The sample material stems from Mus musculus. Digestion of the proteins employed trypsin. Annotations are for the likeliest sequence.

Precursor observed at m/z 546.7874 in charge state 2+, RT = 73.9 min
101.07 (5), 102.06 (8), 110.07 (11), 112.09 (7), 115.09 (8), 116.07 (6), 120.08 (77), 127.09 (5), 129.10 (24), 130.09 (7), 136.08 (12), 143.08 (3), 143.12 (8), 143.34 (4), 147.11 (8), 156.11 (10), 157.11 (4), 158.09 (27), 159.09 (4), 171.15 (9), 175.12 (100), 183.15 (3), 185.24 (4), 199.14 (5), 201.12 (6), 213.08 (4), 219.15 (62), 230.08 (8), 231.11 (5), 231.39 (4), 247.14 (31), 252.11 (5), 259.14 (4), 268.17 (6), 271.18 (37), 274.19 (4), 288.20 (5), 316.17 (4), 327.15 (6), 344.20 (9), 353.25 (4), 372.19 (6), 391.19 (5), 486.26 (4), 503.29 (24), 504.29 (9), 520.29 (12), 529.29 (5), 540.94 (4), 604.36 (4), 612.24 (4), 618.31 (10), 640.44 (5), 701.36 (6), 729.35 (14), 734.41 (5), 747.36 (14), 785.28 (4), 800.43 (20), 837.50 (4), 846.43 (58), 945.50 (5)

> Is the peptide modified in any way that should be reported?
Yes, the peptide is modified: formylation on T4.

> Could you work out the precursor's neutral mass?
A neutral mass of 1091.560 Da follows from (m/z − 1.00728) × 2.

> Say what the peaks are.
175.12 -> y1 +R, 503.29 -> y5, 618.31 -> y6 +D, 747.36 -> y7 +T(+27.99), 846.43 -> y8 +V, 945.50 -> y9 +V, 247.14 -> b2 +FV, 157.11 -> y1-H2O, 158.09 -> y1-NH3, 259.14 -> y2-NH3, 486.26 -> y5-NH3, 729.35 -> y7-H2O, 219.15 -> a2, 171.15 -> int VV-CO, 199.14 -> int VV, 230.08 -> int DGG, 112.09 -> immonium R-NH3, 120.08 -> immonium F

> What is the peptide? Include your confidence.
FVVT(+27.99)DGGITR
Chance of being right: 90%
Next best: none